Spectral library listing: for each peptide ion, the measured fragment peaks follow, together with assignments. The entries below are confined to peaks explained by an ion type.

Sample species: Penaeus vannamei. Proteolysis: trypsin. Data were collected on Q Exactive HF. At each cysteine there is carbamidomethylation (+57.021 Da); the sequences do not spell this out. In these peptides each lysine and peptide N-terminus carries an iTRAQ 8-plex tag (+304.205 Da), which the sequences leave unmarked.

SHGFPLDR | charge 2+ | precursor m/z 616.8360
110.071	100	imm(H)
112.087	7	imm(R-NH3)
175.119	66	y(1)
392.240	14	b(1)
483.253	6	y(4)-NH3
500.284	13	y(4)
586.321	9	b(3)
607.831	9	precursor-H2O++
704.376	11	y(6)
733.382	7	b(4)
841.434	13	y(7)
Confidence: 95%

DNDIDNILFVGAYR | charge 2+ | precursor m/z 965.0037
136.076	37	imm(Y)
175.119	48	y(1)
321.156	15	y(2)-NH3
338.182	10	y(2)
420.233	100	b(1)
466.241	30	y(4)
534.272	16	b(2)
565.315	11	y(5)
649.302	66	b(3)
712.378	24	y(6)
762.383	12	b(4)
825.465	22	y(7)
877.412	30	b(5)
956.493	31	precursor-NH3++
991.461	25	b(6)
1052.588	50	y(9)
1104.545	20	b(7)
1167.615	17	y(10)
1217.627	13	b(8)
1280.704	33	y(11)
1395.734	11	y(12)
1509.774	24	y(13)
Confidence: 99%

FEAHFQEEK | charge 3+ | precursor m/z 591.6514
102.055	11	imm(E)
110.071	100	imm(H)
395.212	21	b(4)++
451.314	39	y(1)
580.359	10	y(2)
581.321	13	b(2)
652.358	28	b(3)
709.401	9	y(3)
789.417	6	b(4)
820.435	6	y(4)-NH3
984.527	5	y(5)
Confidence: 99%

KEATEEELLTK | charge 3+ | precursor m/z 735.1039
369.255	44	b(1)++
433.778	26	b(2)++
451.314	44	y(1)
469.298	17	b(3)++
552.364	47	y(2)
584.340	28	b(5)++
648.865	33	b(6)++
665.447	27	y(3)
713.386	100	b(7)++
769.927	41	b(8)++
826.464	12	b(9)++
Confidence: 99%

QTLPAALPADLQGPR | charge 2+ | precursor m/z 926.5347
175.119	6	y(1)
240.135	6	int. PAA
255.145	5	y(2)-NH3
272.172	5	y(2)
284.124	6	int. PAD
312.166	9	y(3)-NH3
329.193	6	y(3)
353.218	5	int. LPAA
405.275	11	a(1)
433.269	79	b(1)
457.250	4	y(4)
506.322	8	a(2)
516.307	29	b(2)-H2O
525.266	5	int. PADLQ
534.317	47	b(2)
570.336	72	y(5)
619.407	20	a(3)
629.391	20	b(3)-H2O
647.402	46	b(3)
815.490	6	b(5)
836.428	6	y(8)-NH3
853.454	29	y(8)
886.530	10	b(6)
918.022	8	precursor-NH3++
966.540	10	y(9)
999.617	8	b(7)
1037.573	9	y(10)
1108.614	7	y(11)
1188.638	4	y(12)-NH3
1205.665	100	y(12)
1282.718	4	b(10)
1318.754	15	y(13)
1419.797	27	y(14)
Confidence: 99%